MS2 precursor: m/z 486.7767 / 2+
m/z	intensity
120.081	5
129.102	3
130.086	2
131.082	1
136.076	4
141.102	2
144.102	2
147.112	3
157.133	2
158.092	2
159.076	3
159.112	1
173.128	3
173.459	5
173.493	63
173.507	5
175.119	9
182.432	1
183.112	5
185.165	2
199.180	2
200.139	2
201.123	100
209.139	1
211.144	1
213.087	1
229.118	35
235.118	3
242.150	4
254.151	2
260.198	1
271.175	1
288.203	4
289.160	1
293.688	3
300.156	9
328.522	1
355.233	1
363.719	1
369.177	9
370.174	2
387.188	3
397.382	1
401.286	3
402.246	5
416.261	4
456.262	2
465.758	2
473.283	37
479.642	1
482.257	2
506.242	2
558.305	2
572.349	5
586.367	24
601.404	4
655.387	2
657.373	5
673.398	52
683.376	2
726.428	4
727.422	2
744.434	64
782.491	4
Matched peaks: 131.08 int(AS-CO); 158.09 y1-NH3; 159.08 int(AS); 175.12 y1; 201.12 a2; 229.12 b2; 271.18 y2-NH3; 288.20 y2; 293.69 y5++; 300.16 b3; 363.72 y7-H2O++; 369.18 b4-H2O; 387.19 b4; 402.25 y3; 473.28 y4; 482.26 b5-H2O; 586.37 y5; 655.39 y6-H2O; 673.40 y6; 726.43 y7-H2O; 744.43 y7
Match: DLASIANLR
Confidence: firm
Bond coverage: 7 of 8
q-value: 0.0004
Measured neutral mass: 971.539 Da
Residues the ladder does not order: D1-L2

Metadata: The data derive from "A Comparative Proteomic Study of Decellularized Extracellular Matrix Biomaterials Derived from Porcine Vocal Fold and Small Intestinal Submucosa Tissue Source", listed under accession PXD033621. Organism of origin: Sus scrofa. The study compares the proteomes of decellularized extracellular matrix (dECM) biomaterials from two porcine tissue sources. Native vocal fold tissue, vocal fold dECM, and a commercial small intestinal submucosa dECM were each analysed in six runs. Recorded for this sample: material: vocal fold; treatment: native (not decellularized). enzyme=trypsin. Recorded on Orbitrap Fusion.